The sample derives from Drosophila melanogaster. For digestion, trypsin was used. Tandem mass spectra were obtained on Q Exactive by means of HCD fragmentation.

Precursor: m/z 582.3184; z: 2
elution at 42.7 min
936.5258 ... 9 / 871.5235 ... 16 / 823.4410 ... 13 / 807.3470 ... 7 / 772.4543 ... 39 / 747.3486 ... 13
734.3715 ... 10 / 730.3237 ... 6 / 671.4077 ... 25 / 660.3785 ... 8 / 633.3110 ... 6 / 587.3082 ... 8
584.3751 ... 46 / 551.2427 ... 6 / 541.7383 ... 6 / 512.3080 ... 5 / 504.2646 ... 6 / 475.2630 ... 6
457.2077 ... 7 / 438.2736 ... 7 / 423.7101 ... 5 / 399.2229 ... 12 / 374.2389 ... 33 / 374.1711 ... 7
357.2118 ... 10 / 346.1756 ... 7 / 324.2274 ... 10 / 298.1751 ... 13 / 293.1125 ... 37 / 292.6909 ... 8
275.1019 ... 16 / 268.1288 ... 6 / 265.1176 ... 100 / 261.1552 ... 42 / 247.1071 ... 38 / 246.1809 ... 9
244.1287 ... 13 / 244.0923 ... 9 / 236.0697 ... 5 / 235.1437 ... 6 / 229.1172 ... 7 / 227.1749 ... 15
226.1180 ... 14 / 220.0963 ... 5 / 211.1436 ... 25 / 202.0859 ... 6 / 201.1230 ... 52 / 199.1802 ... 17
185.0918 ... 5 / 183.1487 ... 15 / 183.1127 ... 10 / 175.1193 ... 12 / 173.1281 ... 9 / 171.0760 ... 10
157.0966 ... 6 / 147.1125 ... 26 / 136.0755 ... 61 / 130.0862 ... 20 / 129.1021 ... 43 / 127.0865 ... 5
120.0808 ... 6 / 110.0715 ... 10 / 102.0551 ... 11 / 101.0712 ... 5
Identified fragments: y1 +K = 147.1125, y2 +N = 261.1552, y3 +I = 374.2389, y5 +PI = 584.3751, y5^2 = 292.6909, y6 +S = 671.4077, y7 +T = 772.4543, y8 +V = 871.5235, b2 +EY = 293.1125, y1-H2O = 129.1021, y1-NH3 = 130.0862, y2-NH3 = 244.1287, y3-NH3 = 357.2118, b2-H2O = 275.1019, b3-H2O = 374.1711, a1 = 102.0551, a2 = 265.1176, SP-CO internal = 157.0966, VT-CO internal = 173.1281, VT-H2O internal = 183.1127, PI-CO internal = 183.1487, SP internal = 185.0918, II-CO internal = 199.1802, VT internal = 201.1230, PI internal = 211.1436, II internal = 227.1749, SPI internal = 298.1751, PII internal = 324.2274, TSPI internal = 399.2229, PIIN internal = 438.2736, immonium Y = 136.0755
What it could be:
1. EYVTSPIINK 99%
Formula: C53H86N12O17
Theoretical neutral mass: 1162.6234 Da
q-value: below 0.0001
Organism: Drosophila melanogaster
Precursor neutral mass: 1162.622 Da
Residues the ladder does not order: E1-Y2, P6-I7